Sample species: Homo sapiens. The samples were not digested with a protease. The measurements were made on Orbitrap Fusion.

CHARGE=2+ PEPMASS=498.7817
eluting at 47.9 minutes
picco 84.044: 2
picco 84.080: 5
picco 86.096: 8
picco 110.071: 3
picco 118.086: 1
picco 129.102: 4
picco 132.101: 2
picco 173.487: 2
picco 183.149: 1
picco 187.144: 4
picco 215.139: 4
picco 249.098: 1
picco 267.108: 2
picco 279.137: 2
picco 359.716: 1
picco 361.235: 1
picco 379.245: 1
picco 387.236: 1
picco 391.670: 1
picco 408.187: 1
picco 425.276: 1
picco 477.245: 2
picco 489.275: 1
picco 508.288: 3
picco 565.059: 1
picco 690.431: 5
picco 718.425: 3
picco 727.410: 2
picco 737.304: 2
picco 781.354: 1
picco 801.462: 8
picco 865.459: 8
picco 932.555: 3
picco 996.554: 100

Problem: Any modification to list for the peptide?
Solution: Affirmative: oxidation on M7.

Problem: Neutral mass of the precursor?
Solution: 995.549 Da, which is the difference m/z − 1.00728 multiplied by 2.

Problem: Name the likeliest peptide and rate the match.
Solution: KIHEPIM[+15.9949]L (very strong, 99%)

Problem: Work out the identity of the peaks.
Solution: 84.04 Imm-E-H2O | 84.08 Imm-K-NH3 | 86.10 Imm-L/I | 110.07 Imm-H | 132.10 y1 | 215.14 y2-CH4SO | 279.14 y2 | 359.72 b6++ | 361.24 b3-H2O | 379.25 b3 | 425.28 y4-CH4SO | 489.28 y4 | 508.29 b4 | 690.43 a6 | 718.43 b6 | 801.46 b7-CH4SO | 865.46 b7 | 996.55 parent